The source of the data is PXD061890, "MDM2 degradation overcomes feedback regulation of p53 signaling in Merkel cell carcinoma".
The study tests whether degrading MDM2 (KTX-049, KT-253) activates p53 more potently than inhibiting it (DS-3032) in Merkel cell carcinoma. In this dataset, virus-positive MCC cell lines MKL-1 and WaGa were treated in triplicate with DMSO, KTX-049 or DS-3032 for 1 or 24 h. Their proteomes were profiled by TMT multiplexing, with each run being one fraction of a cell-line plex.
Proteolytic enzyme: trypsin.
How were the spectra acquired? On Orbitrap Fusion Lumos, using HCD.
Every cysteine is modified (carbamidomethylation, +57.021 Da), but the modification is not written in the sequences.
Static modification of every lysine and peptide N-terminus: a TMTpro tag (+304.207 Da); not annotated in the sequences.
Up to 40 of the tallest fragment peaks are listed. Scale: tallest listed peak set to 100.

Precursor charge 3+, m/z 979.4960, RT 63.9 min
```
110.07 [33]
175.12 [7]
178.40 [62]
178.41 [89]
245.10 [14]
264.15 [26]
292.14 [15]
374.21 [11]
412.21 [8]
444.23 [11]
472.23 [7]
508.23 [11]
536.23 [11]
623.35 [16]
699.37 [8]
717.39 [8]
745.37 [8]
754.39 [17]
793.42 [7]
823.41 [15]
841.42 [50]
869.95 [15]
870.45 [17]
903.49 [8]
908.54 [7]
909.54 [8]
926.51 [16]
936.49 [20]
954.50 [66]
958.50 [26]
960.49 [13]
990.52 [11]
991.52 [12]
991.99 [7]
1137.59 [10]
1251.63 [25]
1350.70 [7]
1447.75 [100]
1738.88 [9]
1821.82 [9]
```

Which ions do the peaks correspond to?
175.12: y1 +R; 374.21: y3 +QA; 717.39: y6 +TLE; 903.49: y8 +SV; 990.52: y9 +S; 1137.59: y10 +F; 1251.63: y11 +N; 1350.70: y12 +V; 1447.75: y13 +P; 1738.88: y16 +PGH; 869.95: y16^2+; 991.99: y18^2+ +PM(ox); 623.35: b3 +GFN; 754.39: b4 +M; 841.42: b5 +S; 954.50: b6 +I; 745.37: b11^2+; 823.41: b5-H2O; 936.49: b6-H2O; 926.51: a6; 245.10: internal-PM(ox); 292.14: internal-PGH; 536.23: internal-PM(ox)PGH; 110.07: imm(H); 870.45: y16^2+ M+1; 991.52: y9 M+1

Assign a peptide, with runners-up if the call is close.
GFNMSIPM(ox)PGHPVNFSSVTLEQAR
Conf.: high, 99%
Alternatives: -